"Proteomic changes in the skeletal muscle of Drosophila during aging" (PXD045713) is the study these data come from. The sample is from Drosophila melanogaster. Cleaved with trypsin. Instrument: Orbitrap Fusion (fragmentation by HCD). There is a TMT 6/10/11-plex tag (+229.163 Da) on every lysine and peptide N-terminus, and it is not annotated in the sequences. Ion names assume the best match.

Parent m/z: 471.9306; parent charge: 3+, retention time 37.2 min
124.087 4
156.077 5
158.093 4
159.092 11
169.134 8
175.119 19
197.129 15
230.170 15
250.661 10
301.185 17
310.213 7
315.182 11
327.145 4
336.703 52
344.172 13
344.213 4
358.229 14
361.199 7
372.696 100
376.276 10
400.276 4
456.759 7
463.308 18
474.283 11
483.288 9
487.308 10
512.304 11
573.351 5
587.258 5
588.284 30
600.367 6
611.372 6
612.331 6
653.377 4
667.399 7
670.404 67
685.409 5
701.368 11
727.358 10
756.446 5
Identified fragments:
- 175.119: y1
- 361.199: y2
- 474.283: y3
- 573.351: y4
- 670.404: y5
- 344.213: b1
- 250.661: b2^2+
- 315.182: b3^2+
- 372.696: b4^2+
- 158.093: y1-NH3
- 344.172: y2-NH3
- 653.377: y5-NH3
- 483.288: b2-NH3
- 612.331: b3-NH3
- 727.358: b4-NH3
- 169.134: int(PV-CO)
- 197.129: int(PV)
- 310.213: int(PVI)
- 159.092: immonium W
- 230.170: cleaved tag
Plausible peptides:
* NREDPVIWR (confidence 99%)
Modified residues: only the fixed ones | Elemental formula: C60[13C]4H101N18[15N]O17 | Monoisotopic mass: 1412.7727 Da | Mass error: -2.0 ppm | Share of listed intensity explained: 59% | Backbone bonds with an ion: 8 of 8 | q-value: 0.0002